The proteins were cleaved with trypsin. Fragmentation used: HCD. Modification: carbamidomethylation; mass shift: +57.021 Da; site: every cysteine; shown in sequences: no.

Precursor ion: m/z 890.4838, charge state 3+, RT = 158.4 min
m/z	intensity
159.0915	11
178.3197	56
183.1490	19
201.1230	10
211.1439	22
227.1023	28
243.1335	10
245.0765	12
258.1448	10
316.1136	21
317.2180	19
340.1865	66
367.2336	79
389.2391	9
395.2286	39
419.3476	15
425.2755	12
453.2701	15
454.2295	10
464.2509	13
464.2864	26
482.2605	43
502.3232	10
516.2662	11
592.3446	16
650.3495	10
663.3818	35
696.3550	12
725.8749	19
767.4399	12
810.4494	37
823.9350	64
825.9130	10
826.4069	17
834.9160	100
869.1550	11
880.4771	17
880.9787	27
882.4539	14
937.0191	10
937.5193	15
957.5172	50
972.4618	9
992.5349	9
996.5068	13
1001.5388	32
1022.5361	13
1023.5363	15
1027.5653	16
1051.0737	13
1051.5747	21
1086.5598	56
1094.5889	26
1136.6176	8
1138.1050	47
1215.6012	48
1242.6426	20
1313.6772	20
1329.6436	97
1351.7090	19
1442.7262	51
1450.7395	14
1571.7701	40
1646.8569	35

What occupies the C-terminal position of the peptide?
Residue: lysine (K).

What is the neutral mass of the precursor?
The value is 2668.430 Da, the product of (m/z − 1.00728) and 3.

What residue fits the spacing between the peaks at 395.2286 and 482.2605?
Delta = 87.0319; match: serine (S) (residue mass 87.0320).

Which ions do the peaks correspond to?
  367.2336 a4
  823.9350 y14(2+)
  1138.1050 y20(2+)
  482.2605 b5
  395.2286 b4
  1646.8569 y14
  1001.5388 y17(2+)
  880.9787 y15(2+) M+1
  1094.5889 y19(2+)
  1051.5747 y18(2+) M+1
  1242.6426 y10
  1313.6772 y11
  725.8749 y12(2+)
  880.4771 y15(2+)
  937.5193 y16(2+) M+1
  1450.7395 y12
  996.5068 y8
  464.2509 b5-H2O
  1051.0737 y18(2+)
  767.4399 y6
  937.0191 y16(2+)
  502.3232 y4
  258.1448 y2-H2O
  650.3495 b7-H2O
  992.5349 y17-H2O(2+)
  389.2391 y3

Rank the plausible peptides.
* [Gln->pyro-Glu]-QLGISSVELLPVHAFVNDQHLLEK (almost certain)
Probably mixed in: LPELNEEFFAQFGIK, 2+, precursor 891.46. Ions: b2 211.1439, y3 317.2180, b3 340.1865, b4 453.2701, y4 464.2864, y5 592.3446, y6 663.3818, b6 696.3550, y7 810.4494, y8 957.5172, b8 972.4618, y9 1086.5598, y10 1215.6012, y11 1329.6436, y12 1442.7262, y13 1571.7701